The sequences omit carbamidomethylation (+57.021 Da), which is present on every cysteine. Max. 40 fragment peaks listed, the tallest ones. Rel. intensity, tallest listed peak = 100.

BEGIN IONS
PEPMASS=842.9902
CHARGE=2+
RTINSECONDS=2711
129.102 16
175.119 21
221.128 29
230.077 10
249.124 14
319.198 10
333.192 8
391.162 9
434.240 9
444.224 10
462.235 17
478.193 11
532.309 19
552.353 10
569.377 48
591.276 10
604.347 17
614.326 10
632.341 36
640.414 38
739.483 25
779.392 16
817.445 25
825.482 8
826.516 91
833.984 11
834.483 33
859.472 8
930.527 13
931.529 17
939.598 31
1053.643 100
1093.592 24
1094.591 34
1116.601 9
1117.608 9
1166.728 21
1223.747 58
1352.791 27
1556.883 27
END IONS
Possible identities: {"KGFEGINLSVAPLALR": "secure, 99%"}
Molecular formula: C77H129N21O21 | Monoisotopic mass: 1683.9672 Da | Mass error: -0.8 ppm | Share of listed intensity explained: 73% | Bond coverage: 11 of 15 | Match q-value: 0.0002 | Peptide ends: one end was not made by the enzyme | Order not fixed by the main ion series: G2-F3, P12-L15
Ion assignments: 175.12: y(1), 333.19: b(3), 391.16: GFEG internal, 434.24: a(4), 444.22: b(4)-H2O, 462.24: b(4), 552.35: y(5)-NH3, 569.38: y(5), 604.35: a(6), 614.33: b(6)-H2O, 632.34: b(6), 640.41: y(6), 739.48: y(7), 826.52: y(8), 833.98: parent-H2O++, 834.48: parent-NH3++, 859.47: b(8), 939.60: y(9), 1053.64: y(10), 1116.60: b(11), 1117.61: b(11) isotope, 1166.73: y(11), 1223.75: y(12), 1352.79: y(13), 1556.88: y(15)

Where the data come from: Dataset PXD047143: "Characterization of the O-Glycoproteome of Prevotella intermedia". Sample species: Prevotella intermedia ATCC 25611 = DSM 20706. Sample details: strain: ATCC 25611. The peptides result from digestion with trypsin. Instrument | Orbitrap Fusion Lumos.